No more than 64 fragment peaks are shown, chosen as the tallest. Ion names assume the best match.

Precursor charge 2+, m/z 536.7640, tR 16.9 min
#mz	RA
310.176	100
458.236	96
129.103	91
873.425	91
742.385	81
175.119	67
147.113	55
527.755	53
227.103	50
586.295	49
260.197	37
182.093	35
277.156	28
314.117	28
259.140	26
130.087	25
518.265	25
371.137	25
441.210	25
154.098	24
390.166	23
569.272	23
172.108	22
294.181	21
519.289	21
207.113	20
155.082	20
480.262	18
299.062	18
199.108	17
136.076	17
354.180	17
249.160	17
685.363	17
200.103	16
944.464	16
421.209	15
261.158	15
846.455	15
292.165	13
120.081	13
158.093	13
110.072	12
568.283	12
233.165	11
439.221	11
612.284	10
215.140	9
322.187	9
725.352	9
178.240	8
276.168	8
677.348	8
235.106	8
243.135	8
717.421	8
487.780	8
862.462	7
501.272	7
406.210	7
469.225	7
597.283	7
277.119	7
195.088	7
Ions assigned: [(175.119, "y1 +R"), (458.236, "y4 +PGE"), (586.295, "y5 +Q"), (685.363, "y6 +V"), (742.385, "y7 +G"), (873.425, "y8 +M"), (944.464, "y9 +A"), (200.103, "b2 +QA"), (158.093, "y1-NH3"), (441.210, "y4-NH3"), (568.283, "y5-H2O"), (569.272, "y5-NH3"), (725.352, "y7-NH3"), (182.093, "b2-H2O"), (314.117, "b3-NH3"), (371.137, "b4-NH3"), (469.225, "b5-H2O"), (597.283, "b6-H2O"), (172.108, "a2"), (527.755, "precursor-H2O²⁺"), (155.082, "internal PG")]
Top hit: QAMGVQPGER
Chance of being right: 0.99
Molecular formula: C43H73N15O15S; Calculated mass: 1071.5131 Da; Backbone bonds with an ion: 7 of 9; From protein: AMP-dependent synthetase and ligase (Moth_0503, Q2RL56); Species: Moorella thermoacetica

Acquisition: Organism(s): Moorella thermoacetica ATCC 39073. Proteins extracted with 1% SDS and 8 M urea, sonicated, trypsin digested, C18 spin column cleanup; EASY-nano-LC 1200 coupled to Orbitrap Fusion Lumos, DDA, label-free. Conditions of this sample: strain: ATCC 39073. Proteolysis: trypsin. Instrument and fragmentation method: Orbitrap Fusion Lumos, HCD.